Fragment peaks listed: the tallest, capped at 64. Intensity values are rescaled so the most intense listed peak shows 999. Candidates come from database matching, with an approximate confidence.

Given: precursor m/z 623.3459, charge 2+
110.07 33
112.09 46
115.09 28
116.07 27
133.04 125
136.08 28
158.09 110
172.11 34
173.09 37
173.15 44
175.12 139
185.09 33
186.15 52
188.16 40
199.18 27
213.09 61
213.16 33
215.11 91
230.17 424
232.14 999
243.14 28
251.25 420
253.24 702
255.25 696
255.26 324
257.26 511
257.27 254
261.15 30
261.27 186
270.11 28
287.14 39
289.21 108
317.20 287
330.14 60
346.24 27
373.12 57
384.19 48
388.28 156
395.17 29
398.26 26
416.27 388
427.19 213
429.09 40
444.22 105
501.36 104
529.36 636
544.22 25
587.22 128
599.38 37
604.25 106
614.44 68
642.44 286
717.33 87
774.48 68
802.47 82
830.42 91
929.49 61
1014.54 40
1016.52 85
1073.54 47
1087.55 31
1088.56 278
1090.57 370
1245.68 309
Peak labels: 175.12 [y_1], 232.14 [y_2], 444.22 [y_4], 604.25 [y_5], 717.33 [y_6], 830.42 [y_7], 929.49 [y_8], 317.20 [b_1], 416.27 [b_2], 529.36 [b_3], 642.44 [b_4], 802.47 [b_5], 1014.54 [b_7], 158.09 [y_1-17], 215.11 [y_2-17], 330.14 [y_3-17], 427.19 [y_4-17], 587.22 [y_5-17], 398.26 [b_2-18], 289.21 [a_1], 388.28 [a_2], 501.36 [a_3], 614.44 [a_4], 774.48 [a_5], 1245.68 [p], 185.09 [int. PD-28], 213.09 [int. PD], 213.16 [int. VL], 270.11 [int. PDG], 373.12 [int. C[Carbamidomethyl]PD], 112.09 [immonium R-17], 133.04 [immonium C(cam)], 230.17 [tag ion]
Candidates, best first: {"[TMT6plex]-SVLIC[Carbamidomethyl]PDGR": "high"}
Molecular formula: C50[13C]4H93N14[15N]O16S
Matched intensity: 55%
Backbone bonds with an ion: 7 of 8
Protein's organism: Cyprinodon variegatus
Observed mass: 1244.677 Da
Specificity: one end was not made by the enzyme
Order not fixed by the main ion series: P6-D7

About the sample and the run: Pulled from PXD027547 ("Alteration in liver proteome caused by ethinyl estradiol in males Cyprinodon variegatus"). Sample origin: Cyprinodon variegatus. For digestion, trypsin was used. The instrument used was LTQ Orbitrap Elite.